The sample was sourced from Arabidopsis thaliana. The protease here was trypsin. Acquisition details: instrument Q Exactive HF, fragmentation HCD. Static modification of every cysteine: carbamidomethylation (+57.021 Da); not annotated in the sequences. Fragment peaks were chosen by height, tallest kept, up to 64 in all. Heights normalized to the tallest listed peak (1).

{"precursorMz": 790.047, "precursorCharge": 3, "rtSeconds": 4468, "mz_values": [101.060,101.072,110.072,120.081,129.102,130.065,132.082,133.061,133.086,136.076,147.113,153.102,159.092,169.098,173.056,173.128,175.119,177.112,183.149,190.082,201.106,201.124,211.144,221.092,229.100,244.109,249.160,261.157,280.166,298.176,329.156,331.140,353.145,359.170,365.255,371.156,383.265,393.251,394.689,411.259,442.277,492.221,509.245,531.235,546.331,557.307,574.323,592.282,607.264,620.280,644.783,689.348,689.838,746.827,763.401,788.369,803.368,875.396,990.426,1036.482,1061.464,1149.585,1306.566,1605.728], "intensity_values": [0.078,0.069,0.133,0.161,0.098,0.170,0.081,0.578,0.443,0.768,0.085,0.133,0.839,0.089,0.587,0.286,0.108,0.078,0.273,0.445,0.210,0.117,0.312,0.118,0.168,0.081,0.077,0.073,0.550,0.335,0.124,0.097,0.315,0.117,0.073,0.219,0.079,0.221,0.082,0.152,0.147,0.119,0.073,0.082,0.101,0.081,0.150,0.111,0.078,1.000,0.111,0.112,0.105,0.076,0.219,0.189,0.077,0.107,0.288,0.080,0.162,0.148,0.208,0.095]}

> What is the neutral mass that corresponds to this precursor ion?
2367.119 Da, which is the difference m/z − 1.00728 multiplied by 3.

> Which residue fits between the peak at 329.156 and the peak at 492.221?
The peaks are 163.065 apart, matching tyrosine (Y) with residue mass 163.063.

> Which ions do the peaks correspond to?
620.280 is b5, 159.092 is immonium W, 136.076 is immonium Y, 173.056 is y2-NH3, 133.061 is y1, 280.166 is int. PLS-H2O, 190.082 is y2, 298.176 is int. PLS, 353.145 is y3, 211.144 is int. LP, 990.426 is b9, 173.128 is int. LS-CO, 183.149 is int. LP-CO, 763.401 is y7, 371.156 is int. PASD, 1306.566 is b13, 788.369 is b7, 1061.464 is b10, 411.259 is int. LPLS, 574.323 is int. PLSLY, 329.156 is b3, 492.221 is b4, 221.092 is int. YG, 201.124 is int. LS, 359.170 is b6^2, 644.783 is b13-H2O^2, 592.282 is a5, 875.396 is b8, 331.140 is int. SGW, 1605.728 is b15, 169.098 is int. PA, 394.689 is b7^2, 531.235 is b10^2, 244.109 is int. GW, 803.368 is b15^2, 746.827 is b14^2, 101.072 is immonium Q

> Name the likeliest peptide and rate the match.
#1 RGDYQPASDATSGWLPLSLYGN, 0.99